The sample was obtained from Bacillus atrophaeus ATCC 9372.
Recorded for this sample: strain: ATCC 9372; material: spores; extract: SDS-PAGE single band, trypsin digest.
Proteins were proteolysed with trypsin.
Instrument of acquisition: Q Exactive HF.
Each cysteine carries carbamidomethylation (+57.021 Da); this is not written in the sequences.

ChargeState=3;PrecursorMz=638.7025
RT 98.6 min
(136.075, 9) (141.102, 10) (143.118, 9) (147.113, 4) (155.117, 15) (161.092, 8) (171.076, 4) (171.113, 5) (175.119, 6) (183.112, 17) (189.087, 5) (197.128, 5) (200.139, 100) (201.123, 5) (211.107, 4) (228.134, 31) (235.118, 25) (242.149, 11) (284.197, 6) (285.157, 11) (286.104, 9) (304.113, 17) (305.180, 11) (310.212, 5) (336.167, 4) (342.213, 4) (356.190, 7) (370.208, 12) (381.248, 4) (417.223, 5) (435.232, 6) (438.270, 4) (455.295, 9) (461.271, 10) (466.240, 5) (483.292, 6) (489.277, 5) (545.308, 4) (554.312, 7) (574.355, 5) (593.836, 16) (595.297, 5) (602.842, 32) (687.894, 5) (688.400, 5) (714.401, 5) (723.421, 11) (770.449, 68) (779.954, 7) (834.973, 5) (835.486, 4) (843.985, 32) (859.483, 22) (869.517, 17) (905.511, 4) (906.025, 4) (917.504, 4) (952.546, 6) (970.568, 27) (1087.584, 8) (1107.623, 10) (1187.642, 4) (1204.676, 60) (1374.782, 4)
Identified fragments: y1 +R (175.119); y4 +TVN (489.277); y7 +PAI (770.449); y8 +V (869.517); y9 +T (970.568); y10 +H (1107.623); y10 2+ (554.312); y11 +P (1204.676); y11 2+ (602.842); y13 +GL (1374.782); y13 2+ (687.894); y15 2+ +LA (779.954); y17 2+ +GA (843.985); b2 +NI (228.134); b3 +G (285.157); b4 +A (356.190); y9-H2O (952.546); y10-H2O 2+ (545.308); y11-NH3 (1187.642); y11-H2O 2+ (593.836); y14-H2O 2+ (714.401); y17-H2O 2+ (834.973); b2-NH3 (211.107); a2 (200.139); int. IG-CO (143.118); int. IG (171.113); int. TV-H2O (183.112); int. VP (197.128); int. TV (201.123); int. PH (235.118); int. IGA (242.149); int. PHT (336.167); int. VPAI (381.248); int. PHTV (435.232); y13 2+ M+1 (688.400)
Peptide candidates:
1. NIGALAGLPHTVPAITVNR - 99%
PTMs: none | Theoretical neutral mass: 1913.0847 Da | Matched intensity: 72% | Bonds covered: 11 of 18 | Observed mass: 1913.086 Da
Looks chimeric with: TSDLGDLIGVTGK, 2+, precursor 638.34. Ions: y1 (147.113); b2 (189.087); b3 (304.113); y3 (305.180); y5 (461.271); y6 (574.355); y9 (859.483)